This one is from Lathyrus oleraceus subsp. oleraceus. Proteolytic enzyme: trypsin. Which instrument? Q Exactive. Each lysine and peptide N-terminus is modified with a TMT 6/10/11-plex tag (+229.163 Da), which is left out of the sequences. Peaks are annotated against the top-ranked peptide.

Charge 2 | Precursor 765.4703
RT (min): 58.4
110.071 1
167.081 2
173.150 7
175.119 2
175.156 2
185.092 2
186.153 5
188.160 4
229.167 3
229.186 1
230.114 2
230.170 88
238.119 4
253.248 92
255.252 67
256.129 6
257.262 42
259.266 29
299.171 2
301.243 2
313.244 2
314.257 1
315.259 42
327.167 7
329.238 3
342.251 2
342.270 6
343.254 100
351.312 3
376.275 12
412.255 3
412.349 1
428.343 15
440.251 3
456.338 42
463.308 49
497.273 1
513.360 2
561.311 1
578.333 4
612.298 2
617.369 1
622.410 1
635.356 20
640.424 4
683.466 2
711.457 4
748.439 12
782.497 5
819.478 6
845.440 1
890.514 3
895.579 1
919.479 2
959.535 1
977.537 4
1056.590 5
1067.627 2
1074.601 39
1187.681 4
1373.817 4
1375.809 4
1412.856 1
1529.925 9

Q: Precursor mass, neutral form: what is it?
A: 1528.926 Da. Working: subtract the proton mass 1.00728 from the m/z, then multiply by 2.

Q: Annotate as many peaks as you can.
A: 343.254 = b1 | 230.170 = cleaved tag | 463.308 = y2 | 315.259 = a1 | 456.338 = b2 | 1074.601 = y9 | 635.356 = y4 | 428.343 = a2 | 748.439 = y5 | 376.275 = y1 | 1529.925 = precursor | 327.167 = internal-PSAA | 256.129 = internal-PSA | 819.478 = y6 | 1056.590 = y9-H2O | 782.497 = b6 | 578.333 = y3 | 711.457 = b5 | 1187.681 = y10 | 640.424 = b4 | 977.537 = y8 | 238.119 = internal-PSA-H2O | 890.514 = y7 | 440.251 = internal-PSAAL | 185.092 = internal-PS | 683.466 = a5 | 1067.627 = b9 | 167.081 = internal-PS-H2O | 230.114 = internal-SAA | 959.535 = y8-H2O | 561.311 = y3-NH3 | 895.579 = b7 | 497.273 = internal-PSAALG | 622.410 = b4-H2O

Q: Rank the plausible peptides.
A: LIPSAALGDSK (confidence 99%)

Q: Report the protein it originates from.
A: 14-3-3 domain-containing protein (KIW84_022222, A0A9D5B9N7, Pisum sativum), residues 153 to 163 (shared; other genes: 1).

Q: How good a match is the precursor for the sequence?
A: The calculated value is m/z 765.4688, and the resulting error is +2.0 ppm.

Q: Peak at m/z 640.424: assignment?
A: The m/z 640.424 peak is b4, meaning the first 4 residues (LIPS), charge 1+.